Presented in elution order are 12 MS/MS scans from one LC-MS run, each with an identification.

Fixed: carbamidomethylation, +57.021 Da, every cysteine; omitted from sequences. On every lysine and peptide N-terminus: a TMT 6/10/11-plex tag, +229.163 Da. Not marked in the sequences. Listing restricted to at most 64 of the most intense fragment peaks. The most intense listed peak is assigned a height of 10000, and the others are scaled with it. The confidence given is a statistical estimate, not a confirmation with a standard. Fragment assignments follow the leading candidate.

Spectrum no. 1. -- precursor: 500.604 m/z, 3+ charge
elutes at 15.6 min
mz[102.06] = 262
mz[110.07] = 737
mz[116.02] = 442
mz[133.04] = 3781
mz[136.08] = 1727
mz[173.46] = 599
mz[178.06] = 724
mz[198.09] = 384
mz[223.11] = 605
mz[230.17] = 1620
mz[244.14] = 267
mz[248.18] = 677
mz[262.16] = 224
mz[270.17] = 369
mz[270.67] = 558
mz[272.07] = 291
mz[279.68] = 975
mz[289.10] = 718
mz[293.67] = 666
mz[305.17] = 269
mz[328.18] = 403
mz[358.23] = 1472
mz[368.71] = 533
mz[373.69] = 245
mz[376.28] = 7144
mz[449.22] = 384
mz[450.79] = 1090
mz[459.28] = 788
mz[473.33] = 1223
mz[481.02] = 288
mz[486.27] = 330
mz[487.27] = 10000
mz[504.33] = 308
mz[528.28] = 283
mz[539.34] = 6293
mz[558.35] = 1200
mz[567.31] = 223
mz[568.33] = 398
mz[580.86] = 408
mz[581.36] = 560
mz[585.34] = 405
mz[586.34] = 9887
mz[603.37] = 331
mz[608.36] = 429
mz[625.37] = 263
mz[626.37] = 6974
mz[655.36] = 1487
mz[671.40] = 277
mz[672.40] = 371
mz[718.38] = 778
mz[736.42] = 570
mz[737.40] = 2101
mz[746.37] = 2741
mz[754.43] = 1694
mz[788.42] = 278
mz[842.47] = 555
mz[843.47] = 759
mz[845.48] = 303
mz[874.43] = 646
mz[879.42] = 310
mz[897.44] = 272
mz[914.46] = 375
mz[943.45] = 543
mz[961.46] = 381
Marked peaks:
- 376.28: y1
- 539.34: y2
- 270.17: y2²⁺
- 626.37: y3
- 754.43: y4
- 914.46: y5
- 358.23: b1
- 487.27: b2
- 586.34: b3
- 746.37: b4
- 874.43: b5
- 961.46: b6
- 608.36: y3-H2O
- 736.42: y4-H2O
- 737.40: y4-NH3
- 368.71: y4-H2O²⁺
- 449.22: y5-NH3²⁺
- 568.33: b3-H2O
- 943.45: b6-H2O
- 459.28: a2
- 558.35: a3
- 718.38: a4
- 289.10: internal-CQ
- 102.06: Imm-E
- 133.04: Imm-C(cam)
- 136.08: Imm-Y
- 230.17: tag ion
Likeliest peptide: QEVCQSYK
ID confidence: 0.99

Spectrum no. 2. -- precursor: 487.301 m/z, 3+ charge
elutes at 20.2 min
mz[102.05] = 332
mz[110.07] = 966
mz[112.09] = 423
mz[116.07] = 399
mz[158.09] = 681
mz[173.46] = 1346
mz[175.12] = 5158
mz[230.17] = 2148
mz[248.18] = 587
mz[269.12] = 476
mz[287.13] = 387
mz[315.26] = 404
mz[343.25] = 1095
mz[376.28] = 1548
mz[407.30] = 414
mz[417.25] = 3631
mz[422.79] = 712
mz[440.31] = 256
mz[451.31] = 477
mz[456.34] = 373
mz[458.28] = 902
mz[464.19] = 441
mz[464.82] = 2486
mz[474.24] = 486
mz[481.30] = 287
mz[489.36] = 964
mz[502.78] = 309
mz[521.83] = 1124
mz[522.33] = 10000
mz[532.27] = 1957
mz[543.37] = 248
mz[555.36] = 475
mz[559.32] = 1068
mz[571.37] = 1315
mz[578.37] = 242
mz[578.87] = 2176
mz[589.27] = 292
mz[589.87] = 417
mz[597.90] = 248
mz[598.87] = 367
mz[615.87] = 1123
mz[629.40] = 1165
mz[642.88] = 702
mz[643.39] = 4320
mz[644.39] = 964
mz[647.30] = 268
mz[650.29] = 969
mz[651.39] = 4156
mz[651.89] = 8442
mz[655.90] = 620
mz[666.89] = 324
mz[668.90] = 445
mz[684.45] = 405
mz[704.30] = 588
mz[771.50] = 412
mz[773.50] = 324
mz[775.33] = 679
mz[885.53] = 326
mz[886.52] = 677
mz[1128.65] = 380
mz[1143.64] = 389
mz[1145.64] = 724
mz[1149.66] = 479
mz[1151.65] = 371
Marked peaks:
- 175.12: y1
- 417.25: y3
- 532.27: y4
- 647.30: y5
- 502.78: y6²⁺
- 559.32: y7²⁺
- 343.25: b1
- 456.34: b2
- 407.30: b3²⁺
- 464.82: b4²⁺
- 522.33: b5²⁺
- 578.87: b6²⁺
- 643.39: b7²⁺
- 158.09: y1-NH3
- 287.13: y2-NH3
- 315.26: a1
- 481.30: precursor-H2O³⁺
- 102.05: Imm-E
- 112.09: Imm-R-NH3
- 230.17: tag ion
Likeliest peptide: LIKDDIER
ID confidence: 0.99

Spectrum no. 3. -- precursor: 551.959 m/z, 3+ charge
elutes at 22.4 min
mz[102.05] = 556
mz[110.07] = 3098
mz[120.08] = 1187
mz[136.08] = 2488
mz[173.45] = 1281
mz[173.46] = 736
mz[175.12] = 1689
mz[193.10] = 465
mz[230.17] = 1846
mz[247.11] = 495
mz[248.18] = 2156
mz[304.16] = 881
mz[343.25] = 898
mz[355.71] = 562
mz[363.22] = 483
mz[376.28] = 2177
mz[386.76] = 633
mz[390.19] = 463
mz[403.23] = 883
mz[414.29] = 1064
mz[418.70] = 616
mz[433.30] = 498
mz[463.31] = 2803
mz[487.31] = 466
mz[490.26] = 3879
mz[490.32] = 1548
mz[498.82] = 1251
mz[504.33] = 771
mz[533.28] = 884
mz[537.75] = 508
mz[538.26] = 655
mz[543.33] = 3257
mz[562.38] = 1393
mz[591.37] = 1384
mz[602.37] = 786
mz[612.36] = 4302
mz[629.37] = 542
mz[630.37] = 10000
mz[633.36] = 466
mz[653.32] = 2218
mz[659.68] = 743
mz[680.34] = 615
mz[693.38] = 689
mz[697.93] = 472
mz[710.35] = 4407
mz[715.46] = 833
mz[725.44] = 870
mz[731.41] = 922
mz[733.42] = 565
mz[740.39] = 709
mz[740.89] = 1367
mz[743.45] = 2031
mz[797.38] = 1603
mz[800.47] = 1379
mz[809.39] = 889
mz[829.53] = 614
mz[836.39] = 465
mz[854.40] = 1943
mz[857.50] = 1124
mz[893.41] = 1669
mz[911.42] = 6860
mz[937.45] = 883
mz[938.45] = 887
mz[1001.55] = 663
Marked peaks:
- 175.12: y1
- 304.16: y2
- 403.23: y3
- 490.26: y4
- 653.32: y5
- 710.35: y6
- 797.38: y7
- 854.40: y8
- 911.42: y9
- 343.25: b1
- 414.29: b2
- 543.33: b3
- 630.37: b4
- 743.45: b5
- 800.47: b6
- 857.50: b7
- 1001.55: b9
- 390.19: y7-H2O²⁺
- 836.39: y8-H2O
- 418.70: y8-H2O²⁺
- 893.41: y9-H2O
- 612.36: b4-H2O
- 725.44: b5-H2O
- 602.37: a4
- 715.46: a5
- 102.05: Imm-E
- 136.08: Imm-Y
- 230.17: tag ion
Likeliest peptide: IAESLGGSGYSVER
ID confidence: 0.99

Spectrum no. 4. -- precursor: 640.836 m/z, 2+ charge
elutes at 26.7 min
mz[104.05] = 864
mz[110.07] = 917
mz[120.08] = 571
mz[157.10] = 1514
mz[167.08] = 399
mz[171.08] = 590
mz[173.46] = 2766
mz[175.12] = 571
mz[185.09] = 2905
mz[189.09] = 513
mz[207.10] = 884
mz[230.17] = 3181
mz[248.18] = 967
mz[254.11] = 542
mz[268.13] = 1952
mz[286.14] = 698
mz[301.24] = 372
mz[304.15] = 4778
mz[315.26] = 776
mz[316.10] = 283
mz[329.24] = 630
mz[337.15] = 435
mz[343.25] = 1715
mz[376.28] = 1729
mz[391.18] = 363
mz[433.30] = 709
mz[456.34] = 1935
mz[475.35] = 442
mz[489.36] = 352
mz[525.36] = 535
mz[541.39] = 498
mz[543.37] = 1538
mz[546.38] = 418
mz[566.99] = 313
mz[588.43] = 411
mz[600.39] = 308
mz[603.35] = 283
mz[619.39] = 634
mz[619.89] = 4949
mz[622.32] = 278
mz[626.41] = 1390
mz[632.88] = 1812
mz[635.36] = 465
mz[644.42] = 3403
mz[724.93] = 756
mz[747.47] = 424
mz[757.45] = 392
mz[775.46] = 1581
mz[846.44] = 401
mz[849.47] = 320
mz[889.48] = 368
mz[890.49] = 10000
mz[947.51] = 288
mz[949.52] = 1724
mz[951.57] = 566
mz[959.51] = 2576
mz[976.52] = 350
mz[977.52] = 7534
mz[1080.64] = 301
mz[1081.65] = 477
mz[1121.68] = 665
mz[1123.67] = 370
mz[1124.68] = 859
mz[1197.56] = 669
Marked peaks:
- 207.10: y2
- 304.15: y3
- 391.18: y4
- 343.25: b1
- 456.34: b2
- 543.37: b3
- 644.42: b4
- 775.46: b5
- 890.49: b6
- 977.52: b7
- 189.09: y2-H2O
- 286.14: y3-H2O
- 525.36: b3-H2O
- 626.41: b4-H2O
- 757.45: b5-H2O
- 959.51: b7-H2O
- 315.26: a1
- 747.47: a5
- 949.52: a7
- 157.10: internal-SP-CO
- 167.08: internal-SP-H2O
- 185.09: internal-SP
- 104.05: Imm-M
- 230.17: tag ion
Likeliest peptide: ILSTMDSPST
ID confidence: 0.99

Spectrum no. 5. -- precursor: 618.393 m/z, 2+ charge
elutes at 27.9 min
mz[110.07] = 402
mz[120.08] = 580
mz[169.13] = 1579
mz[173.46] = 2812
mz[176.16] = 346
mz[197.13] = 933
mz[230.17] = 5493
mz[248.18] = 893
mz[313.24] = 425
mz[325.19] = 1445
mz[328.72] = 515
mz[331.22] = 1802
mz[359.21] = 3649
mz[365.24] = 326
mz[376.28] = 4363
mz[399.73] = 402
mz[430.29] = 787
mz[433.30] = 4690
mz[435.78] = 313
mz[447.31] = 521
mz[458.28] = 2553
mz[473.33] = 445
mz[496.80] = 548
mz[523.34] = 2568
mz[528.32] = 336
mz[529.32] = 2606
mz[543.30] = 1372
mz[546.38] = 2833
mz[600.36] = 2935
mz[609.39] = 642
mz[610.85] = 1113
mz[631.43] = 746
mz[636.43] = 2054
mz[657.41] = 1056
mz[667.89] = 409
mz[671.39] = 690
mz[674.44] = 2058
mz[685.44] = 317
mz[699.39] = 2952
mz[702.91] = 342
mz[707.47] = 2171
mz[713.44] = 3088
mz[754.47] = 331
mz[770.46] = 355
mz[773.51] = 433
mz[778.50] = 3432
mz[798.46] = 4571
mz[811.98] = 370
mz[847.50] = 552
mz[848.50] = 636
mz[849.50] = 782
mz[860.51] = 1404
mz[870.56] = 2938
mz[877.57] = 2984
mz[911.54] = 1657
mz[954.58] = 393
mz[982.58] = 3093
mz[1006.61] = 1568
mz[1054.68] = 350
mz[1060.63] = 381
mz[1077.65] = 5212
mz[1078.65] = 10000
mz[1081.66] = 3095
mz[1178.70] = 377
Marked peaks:
- 376.28: y1
- 523.34: y2
- 636.43: y3
- 707.47: y4
- 778.50: y5
- 877.57: y6
- 359.21: b1
- 458.28: b2
- 529.32: b3
- 600.36: b4
- 713.44: b5
- 860.51: b6
- 331.22: a1
- 430.29: a2
- 685.44: a5
- 609.39: precursor-H2O²⁺
- 120.08: Imm-F
- 230.17: tag ion
Likeliest peptide: EVAALFK
ID confidence: 0.99

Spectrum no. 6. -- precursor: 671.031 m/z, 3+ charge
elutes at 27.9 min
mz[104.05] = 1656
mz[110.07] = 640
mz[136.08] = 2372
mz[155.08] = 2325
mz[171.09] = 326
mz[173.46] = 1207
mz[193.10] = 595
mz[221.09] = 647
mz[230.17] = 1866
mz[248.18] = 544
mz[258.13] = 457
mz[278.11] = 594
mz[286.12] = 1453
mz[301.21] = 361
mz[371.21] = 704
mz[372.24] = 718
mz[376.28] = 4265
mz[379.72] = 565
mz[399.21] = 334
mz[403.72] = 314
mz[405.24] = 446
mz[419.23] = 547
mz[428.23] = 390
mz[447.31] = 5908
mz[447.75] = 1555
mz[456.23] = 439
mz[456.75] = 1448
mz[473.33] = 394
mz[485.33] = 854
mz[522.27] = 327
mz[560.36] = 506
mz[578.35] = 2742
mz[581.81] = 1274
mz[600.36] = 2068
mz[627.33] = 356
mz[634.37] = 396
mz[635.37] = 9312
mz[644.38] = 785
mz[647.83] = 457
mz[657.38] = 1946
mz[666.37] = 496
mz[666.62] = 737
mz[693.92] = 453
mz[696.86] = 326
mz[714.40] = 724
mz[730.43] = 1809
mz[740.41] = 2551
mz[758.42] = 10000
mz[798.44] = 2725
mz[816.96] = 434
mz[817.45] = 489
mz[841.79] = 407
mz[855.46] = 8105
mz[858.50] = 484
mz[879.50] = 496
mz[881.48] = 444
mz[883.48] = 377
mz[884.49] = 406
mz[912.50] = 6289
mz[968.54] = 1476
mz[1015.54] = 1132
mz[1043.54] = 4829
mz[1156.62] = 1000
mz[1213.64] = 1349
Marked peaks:
- 376.28: y1
- 447.31: y2
- 578.35: y3
- 635.37: y4
- 798.44: y5
- 855.46: y6
- 428.23: y6²⁺
- 968.54: y7
- 627.33: y10²⁺
- 301.21: b1
- 372.24: b2
- 485.33: b3
- 600.36: b4
- 657.38: b5
- 758.42: b6
- 912.50: b8
- 1043.54: b9
- 1156.62: b10
- 1213.64: b11
- 740.41: b6-H2O
- 730.43: a6
- 1015.54: a9
- 155.08: internal-PG
- 193.10: internal-GY-CO
- 221.09: internal-GY
- 278.11: internal-GYG
- 286.12: internal-PGM
- 399.21: internal-PGMI
- 456.23: internal-PGMIG
- 104.05: Imm-M
- 136.08: Imm-Y
- 230.17: tag ion
Likeliest peptide: AALDGTPGMIGYGMAK
ID confidence: 0.99

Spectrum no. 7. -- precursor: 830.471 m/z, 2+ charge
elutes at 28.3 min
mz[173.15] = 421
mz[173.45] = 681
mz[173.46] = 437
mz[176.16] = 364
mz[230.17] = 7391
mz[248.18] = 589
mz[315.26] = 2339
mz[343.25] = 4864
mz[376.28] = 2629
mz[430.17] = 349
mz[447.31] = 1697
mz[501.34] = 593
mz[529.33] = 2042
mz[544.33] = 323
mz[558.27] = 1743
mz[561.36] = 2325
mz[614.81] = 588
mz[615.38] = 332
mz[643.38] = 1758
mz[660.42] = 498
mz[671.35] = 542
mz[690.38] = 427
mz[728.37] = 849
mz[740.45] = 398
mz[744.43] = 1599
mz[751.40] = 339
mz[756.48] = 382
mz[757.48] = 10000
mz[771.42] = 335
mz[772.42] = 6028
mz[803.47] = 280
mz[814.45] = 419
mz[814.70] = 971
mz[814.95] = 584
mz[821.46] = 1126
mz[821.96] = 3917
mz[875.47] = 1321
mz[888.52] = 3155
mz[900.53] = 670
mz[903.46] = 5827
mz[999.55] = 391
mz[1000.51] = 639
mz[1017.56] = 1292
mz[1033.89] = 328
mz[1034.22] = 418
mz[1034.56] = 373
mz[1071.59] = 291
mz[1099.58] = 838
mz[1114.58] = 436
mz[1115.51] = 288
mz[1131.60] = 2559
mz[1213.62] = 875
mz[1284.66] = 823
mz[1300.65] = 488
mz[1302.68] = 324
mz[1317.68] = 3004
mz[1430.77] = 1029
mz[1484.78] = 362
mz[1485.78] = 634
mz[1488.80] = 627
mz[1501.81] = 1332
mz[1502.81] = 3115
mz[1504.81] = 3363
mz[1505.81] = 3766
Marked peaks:
- 376.28: y1
- 447.31: y2
- 561.36: y3
- 660.42: y4
- 757.48: y5
- 888.52: y6
- 1017.56: y7
- 1131.60: y8
- 1317.68: y9
- 343.25: b1
- 529.33: b2
- 643.38: b3
- 772.42: b4
- 903.46: b5
- 1000.51: b6
- 1099.58: b7
- 1213.62: b8
- 1284.66: b9
- 544.33: y3-NH3
- 740.45: y5-NH3
- 999.55: y7-H2O
- 1114.58: y8-NH3
- 1300.65: y9-NH3
- 315.26: a1
- 501.34: a2
- 744.43: a4
- 875.47: a5
- 1071.59: a7
- 821.46: precursor-H2O²⁺
- 821.96: precursor-NH3²⁺
- 430.17: internal-WNE
- 230.17: tag ion
Likeliest peptide: LWNEMPVNAK
ID confidence: 0.99

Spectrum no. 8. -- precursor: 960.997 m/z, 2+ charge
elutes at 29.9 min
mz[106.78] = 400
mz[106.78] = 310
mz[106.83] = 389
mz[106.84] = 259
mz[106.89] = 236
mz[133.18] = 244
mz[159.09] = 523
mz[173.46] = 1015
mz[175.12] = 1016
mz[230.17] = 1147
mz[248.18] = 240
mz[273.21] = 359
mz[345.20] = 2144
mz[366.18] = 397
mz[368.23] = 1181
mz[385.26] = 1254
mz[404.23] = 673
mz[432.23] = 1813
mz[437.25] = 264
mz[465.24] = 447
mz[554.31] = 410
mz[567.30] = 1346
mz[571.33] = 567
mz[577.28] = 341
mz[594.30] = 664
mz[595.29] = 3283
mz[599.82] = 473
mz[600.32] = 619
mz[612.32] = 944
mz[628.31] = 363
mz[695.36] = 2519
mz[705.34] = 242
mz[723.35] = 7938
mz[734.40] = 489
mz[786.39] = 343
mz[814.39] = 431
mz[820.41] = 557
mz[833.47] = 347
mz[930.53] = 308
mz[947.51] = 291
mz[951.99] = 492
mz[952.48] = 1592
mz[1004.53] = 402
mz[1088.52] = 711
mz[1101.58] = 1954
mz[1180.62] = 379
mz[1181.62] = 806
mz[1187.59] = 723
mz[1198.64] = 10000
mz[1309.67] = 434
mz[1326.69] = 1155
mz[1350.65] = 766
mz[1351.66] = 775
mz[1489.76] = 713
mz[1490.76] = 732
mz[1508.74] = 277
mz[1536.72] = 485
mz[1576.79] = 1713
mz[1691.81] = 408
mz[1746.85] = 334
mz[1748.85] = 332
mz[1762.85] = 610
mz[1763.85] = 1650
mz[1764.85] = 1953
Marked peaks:
- 175.12: y1
- 385.26: y3
- 571.33: y4
- 734.40: y5
- 833.47: y6
- 947.51: y7
- 1004.53: y8
- 1101.58: y9
- 1198.64: y10
- 599.82: y10²⁺
- 1326.69: y11
- 1489.76: y12
- 1576.79: y13
- 345.20: b1
- 432.23: b2
- 595.29: b3
- 723.35: b4
- 820.41: b5
- 1088.52: b8
- 1187.59: b9
- 1350.65: b10
- 1536.72: b11
- 368.23: y3-NH3
- 554.31: y4-NH3
- 1181.62: y10-NH3
- 1309.67: y11-NH3
- 577.28: b3-H2O
- 705.34: b4-H2O
- 404.23: a2
- 567.30: a3
- 695.36: a4
- 1508.74: a11
- 951.99: precursor-H2O²⁺
- 952.48: precursor-NH3²⁺
- 366.18: internal-PPGN
- 465.24: internal-PPGNV
- 628.31: internal-PPGNVY
- 159.09: Imm-W
- 230.17: tag ion
- 600.32: y10²⁺ M+1
- 1351.66: b10 M+1
- 1490.76: y12 M+1
Likeliest peptide: DSYQPPGNVYWPLR
ID confidence: 0.99

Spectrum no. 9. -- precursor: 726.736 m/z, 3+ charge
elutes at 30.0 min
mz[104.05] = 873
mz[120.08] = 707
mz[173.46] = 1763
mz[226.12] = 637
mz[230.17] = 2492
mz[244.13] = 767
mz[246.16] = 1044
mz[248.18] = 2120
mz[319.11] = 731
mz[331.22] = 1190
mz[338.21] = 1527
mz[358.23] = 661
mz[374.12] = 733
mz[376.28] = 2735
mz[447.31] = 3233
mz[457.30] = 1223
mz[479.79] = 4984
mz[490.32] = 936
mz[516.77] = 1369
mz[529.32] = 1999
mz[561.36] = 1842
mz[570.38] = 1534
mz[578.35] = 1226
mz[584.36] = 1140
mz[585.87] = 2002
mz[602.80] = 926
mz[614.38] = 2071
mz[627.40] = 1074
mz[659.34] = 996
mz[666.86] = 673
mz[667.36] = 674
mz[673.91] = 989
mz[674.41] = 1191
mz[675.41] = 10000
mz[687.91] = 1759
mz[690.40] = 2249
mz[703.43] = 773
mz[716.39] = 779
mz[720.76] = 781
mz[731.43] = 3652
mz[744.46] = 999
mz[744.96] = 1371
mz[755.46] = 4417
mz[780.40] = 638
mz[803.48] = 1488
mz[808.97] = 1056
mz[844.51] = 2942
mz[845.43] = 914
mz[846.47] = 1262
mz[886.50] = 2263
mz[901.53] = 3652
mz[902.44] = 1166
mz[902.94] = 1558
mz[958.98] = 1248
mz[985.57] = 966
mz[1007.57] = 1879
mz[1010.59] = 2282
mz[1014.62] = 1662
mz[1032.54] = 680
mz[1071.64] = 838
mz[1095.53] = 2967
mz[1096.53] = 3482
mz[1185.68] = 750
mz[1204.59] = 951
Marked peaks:
- 376.28: y1
- 447.31: y2
- 578.35: y3
- 675.41: y4
- 338.21: y4²⁺
- 846.47: y6
- 331.22: b1
- 584.36: b4
- 731.43: b5
- 844.51: b6
- 901.53: b7
- 1014.62: b8
- 1071.64: b9
- 1185.68: b10
- 703.43: a5
- 319.11: internal-GNM(ox)
- 104.05: Imm-M
- 120.08: Imm-F
- 230.17: tag ion
Likeliest peptide: TPVGFIGLGNM(ox)GNPMAK
ID confidence: 0.99

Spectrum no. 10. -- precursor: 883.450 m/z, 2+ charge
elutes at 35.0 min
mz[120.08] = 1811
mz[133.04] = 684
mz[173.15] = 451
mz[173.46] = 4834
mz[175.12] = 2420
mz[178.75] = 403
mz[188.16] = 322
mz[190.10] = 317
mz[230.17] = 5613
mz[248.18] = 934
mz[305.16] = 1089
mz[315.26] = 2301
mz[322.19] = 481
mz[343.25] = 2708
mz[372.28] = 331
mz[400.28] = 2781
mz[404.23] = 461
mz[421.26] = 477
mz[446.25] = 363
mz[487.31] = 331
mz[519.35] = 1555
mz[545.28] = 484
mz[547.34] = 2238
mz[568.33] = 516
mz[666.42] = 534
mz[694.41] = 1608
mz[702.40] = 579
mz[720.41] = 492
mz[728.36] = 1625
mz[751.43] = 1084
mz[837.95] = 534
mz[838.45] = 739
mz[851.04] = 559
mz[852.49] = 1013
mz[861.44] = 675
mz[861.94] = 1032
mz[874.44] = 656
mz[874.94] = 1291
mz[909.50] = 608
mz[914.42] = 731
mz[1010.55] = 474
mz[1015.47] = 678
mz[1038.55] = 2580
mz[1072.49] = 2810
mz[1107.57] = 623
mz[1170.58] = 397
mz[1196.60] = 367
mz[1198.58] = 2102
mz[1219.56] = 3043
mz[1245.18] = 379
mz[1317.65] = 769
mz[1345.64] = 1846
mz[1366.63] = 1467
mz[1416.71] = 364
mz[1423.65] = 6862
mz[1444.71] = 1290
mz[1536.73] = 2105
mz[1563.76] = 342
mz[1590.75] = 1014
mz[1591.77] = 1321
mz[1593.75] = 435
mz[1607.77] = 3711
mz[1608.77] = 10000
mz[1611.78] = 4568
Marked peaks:
- 175.12: y1
- 322.19: y2
- 421.26: y3
- 568.33: y4
- 728.36: y5
- 914.42: y7
- 1015.47: y8
- 1072.49: y9
- 1219.56: y10
- 1366.63: y11
- 1423.65: y12
- 343.25: b1
- 400.28: b2
- 547.34: b3
- 694.41: b4
- 751.43: b5
- 852.49: b6
- 909.50: b7
- 1038.55: b8
- 1198.58: b9
- 1345.64: b10
- 1444.71: b11
- 1591.77: b12
- 305.16: y2-NH3
- 404.23: y3-NH3
- 315.26: a1
- 372.28: a2
- 519.35: a3
- 666.42: a4
- 1010.55: a8
- 1170.58: a9
- 1317.65: a10
- 1416.71: a11
- 874.44: precursor-H2O²⁺
- 874.94: precursor-NH3²⁺
- 120.08: Imm-F
- 133.04: Imm-C(cam)
- 230.17: tag ion
Likeliest peptide: LGFFGTGECFVFR
ID confidence: 0.99

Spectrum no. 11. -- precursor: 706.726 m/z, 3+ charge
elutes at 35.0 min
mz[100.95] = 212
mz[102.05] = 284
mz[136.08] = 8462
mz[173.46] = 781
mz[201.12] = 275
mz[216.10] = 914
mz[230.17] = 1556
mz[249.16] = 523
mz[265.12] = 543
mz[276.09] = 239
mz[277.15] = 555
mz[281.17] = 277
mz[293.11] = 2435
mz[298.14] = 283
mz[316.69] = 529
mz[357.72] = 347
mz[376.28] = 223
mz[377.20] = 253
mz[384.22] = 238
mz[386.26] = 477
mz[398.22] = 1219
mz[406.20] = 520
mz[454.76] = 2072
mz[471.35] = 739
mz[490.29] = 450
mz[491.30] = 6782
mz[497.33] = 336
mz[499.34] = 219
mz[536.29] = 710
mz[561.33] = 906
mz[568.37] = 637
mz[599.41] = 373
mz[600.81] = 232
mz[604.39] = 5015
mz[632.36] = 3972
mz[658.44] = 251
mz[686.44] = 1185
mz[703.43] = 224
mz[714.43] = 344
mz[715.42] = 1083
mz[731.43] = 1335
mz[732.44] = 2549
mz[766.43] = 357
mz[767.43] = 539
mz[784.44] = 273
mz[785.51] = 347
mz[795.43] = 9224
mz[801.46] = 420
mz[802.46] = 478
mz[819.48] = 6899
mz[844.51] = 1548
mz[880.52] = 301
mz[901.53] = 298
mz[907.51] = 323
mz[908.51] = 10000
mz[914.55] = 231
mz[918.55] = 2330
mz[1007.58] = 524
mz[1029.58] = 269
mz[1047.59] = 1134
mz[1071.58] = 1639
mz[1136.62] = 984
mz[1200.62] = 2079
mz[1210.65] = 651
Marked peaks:
- 491.30: y2
- 604.39: y3
- 732.44: y4
- 819.48: y5
- 918.55: y6
- 1047.59: y7
- 1210.65: y8
- 377.20: b1
- 490.29: b2
- 561.33: b3
- 632.36: b4
- 795.43: b5
- 908.51: b6
- 1071.58: b7
- 1200.62: b8
- 714.43: y4-H2O
- 715.42: y4-NH3
- 357.72: y4-H2O²⁺
- 801.46: y5-H2O
- 802.46: y5-NH3
- 901.53: y6-NH3
- 1029.58: y7-H2O
- 497.33: b3-CH4SO
- 568.37: b4-CH4SO
- 731.43: b5-CH4SO
- 844.51: b6-CH4SO
- 1007.58: b7-CH4SO
- 1136.62: b8-CH4SO
- 767.43: a5
- 880.52: a6
- 216.10: internal-SQ
- 249.16: internal-YL-CO
- 265.12: internal-YE-CO
- 277.15: internal-YL
- 293.11: internal-YE
- 406.20: internal-LYE
- 471.35: internal-LK
- 599.41: internal-QLK
- 686.44: internal-SQLK
- 102.05: Imm-E
- 136.08: Imm-Y
- 230.17: tag ion
Likeliest peptide: M(ox)LAAYLYEVSQLKD
ID confidence: 0.99

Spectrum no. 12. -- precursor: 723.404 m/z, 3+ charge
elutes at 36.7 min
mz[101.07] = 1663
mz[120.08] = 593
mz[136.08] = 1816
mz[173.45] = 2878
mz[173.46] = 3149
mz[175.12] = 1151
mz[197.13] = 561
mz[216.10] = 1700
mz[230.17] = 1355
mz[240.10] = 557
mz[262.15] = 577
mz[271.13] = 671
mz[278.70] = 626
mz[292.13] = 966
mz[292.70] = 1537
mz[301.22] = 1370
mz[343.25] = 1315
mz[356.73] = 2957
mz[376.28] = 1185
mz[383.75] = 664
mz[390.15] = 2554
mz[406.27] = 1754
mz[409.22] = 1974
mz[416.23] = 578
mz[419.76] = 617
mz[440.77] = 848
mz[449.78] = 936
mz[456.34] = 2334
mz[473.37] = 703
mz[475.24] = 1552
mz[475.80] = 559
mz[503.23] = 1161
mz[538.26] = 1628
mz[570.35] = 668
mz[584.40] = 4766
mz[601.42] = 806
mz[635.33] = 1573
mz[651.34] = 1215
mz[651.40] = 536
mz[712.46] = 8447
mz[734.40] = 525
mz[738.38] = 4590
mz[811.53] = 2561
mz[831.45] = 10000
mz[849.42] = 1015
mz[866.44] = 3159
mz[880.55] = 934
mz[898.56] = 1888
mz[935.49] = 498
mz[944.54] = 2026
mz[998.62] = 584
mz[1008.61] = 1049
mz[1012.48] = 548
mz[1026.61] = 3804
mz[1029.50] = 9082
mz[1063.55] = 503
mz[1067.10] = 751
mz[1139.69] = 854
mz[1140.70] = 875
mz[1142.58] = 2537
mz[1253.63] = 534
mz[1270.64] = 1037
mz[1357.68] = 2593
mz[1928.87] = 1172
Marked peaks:
- 175.12: y1
- 262.15: y2
- 409.22: y3
- 538.26: y4
- 651.34: y5
- 738.38: y6
- 866.44: y7
- 1029.50: y8
- 1142.58: y9
- 1270.64: y10
- 1357.68: y11
- 343.25: b1
- 456.34: b2
- 584.40: b3
- 712.46: b4
- 811.53: b5
- 898.56: b6
- 1026.61: b7
- 1139.69: b8
- 849.42: y7-NH3
- 880.55: b6-H2O
- 1008.61: b7-H2O
- 998.62: a7
- 216.10: internal-SQ
- 292.13: internal-YQ
- 101.07: Imm-Q
- 120.08: Imm-F
- 136.08: Imm-Y
- 230.17: tag ion
- 1140.70: b8 M+1
Likeliest peptide: LLQQVSQIYQSIEFSR
ID confidence: 0.99

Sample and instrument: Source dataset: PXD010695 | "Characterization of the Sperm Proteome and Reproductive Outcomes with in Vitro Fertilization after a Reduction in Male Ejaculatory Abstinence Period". Taxon: Homo sapiens. Digestion of the proteins employed trypsin. The mass spectrometer used was Orbitrap Fusion, with HCD as the fragmentation method.